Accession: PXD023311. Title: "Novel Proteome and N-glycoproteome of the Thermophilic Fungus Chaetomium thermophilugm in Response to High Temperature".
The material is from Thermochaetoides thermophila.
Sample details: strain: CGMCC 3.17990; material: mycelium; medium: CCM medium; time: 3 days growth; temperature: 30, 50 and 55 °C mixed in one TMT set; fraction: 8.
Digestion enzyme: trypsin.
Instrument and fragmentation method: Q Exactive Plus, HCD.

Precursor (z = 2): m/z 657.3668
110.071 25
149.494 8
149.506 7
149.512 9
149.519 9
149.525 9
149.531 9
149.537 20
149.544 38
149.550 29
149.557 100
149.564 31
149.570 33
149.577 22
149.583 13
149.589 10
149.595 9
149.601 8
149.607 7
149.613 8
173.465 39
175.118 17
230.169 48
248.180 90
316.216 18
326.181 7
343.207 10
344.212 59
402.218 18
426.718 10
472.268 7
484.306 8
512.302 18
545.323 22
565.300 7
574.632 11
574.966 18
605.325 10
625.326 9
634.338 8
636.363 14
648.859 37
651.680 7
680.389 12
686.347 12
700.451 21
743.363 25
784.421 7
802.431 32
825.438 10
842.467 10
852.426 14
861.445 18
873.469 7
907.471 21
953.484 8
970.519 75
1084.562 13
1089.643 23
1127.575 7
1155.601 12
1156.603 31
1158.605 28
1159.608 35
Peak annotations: {"y1": 175.118, "y3": 343.207, "y6": 634.338, "y8": 802.431, "y9": 873.469, "y10": 970.519, "b1": 344.212, "b3": 512.302, "b5": 680.389, "y3-NH3": 326.181, "y10-NH3": 953.484, "a1": 316.216, "a3": 484.306, "p-NH3^2": 648.859, "imm(H)": 110.071, "whole tag": 230.169}
Suggested sequence: [TMT6plex]-NPAPAPGHPAR
Probability correct: 99%
Next best: none
Modifications: a TMT 6/10/11-plex tag on the N-terminus
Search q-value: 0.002
Protein: 5-formyltetrahydrofolate cyclo-ligase (CTHT_0038250, G0S8I9)
Taxon: Chaetomium thermophilum